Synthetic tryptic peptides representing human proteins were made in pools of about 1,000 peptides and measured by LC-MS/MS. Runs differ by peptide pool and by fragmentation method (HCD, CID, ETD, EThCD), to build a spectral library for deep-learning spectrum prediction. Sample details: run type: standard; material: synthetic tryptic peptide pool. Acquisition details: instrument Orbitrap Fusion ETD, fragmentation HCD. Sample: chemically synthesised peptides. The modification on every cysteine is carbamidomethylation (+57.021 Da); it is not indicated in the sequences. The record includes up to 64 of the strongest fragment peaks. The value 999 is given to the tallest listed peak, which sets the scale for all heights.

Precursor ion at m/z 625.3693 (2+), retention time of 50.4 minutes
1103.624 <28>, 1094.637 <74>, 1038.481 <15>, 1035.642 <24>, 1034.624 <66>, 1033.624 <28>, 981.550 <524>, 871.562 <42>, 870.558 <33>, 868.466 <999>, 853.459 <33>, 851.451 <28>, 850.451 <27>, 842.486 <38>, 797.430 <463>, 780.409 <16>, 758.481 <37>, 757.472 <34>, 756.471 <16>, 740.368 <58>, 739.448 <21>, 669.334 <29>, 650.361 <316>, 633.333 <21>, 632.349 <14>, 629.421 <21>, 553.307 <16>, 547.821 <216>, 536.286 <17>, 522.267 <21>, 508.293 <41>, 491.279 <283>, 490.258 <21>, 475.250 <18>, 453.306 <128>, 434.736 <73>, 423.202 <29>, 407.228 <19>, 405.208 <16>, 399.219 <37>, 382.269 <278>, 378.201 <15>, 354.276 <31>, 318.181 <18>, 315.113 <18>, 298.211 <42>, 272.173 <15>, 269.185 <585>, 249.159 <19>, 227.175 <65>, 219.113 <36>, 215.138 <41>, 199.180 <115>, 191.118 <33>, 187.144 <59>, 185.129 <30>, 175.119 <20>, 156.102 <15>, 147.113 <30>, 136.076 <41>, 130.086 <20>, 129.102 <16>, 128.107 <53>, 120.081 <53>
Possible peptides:
#1 (ac)-IIIAFPRSYK [probable, 85%]
#2 another sequence or form [unlikely, 15%]
Formula: C61H96N14O14
Monoisotopic mass: 1248.7230 Da
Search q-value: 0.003
Residues the ladder does not order: R7-Y9
Assignments: y(7) at 868.466; b(2) at 269.185; y(8) at 981.550; y(6) at 797.430; y(5) at 650.361; y(8) 2+ at 491.279; b(3) at 382.269; y(9) 2+ at 547.821; b(4) at 453.306; int(II-CO) at 199.180; y(9) at 1094.637; y(7) 2+ at 434.736; int(II) at 227.175; imm. F at 120.081; a(1) at 128.107; int(IIA) at 298.211; imm. Y at 136.076; y(6) 2+ at 399.219; int(AF) at 219.113; int(AF-CO) at 191.118; a(3) at 354.276; int(IA) at 185.129; y(1) at 147.113; b(9) at 1103.624; y(7)-H2O isotope at 851.451; y(7)-H2O at 850.451; y(5)-NH3 at 633.333; y(1)-NH3 at 130.086; y(4)-NH3 at 536.286; y(1)-H2O at 129.102; y(6)-NH3 at 780.409; y(4) at 553.307; b(1) at 156.102; y(5)-H2O at 632.349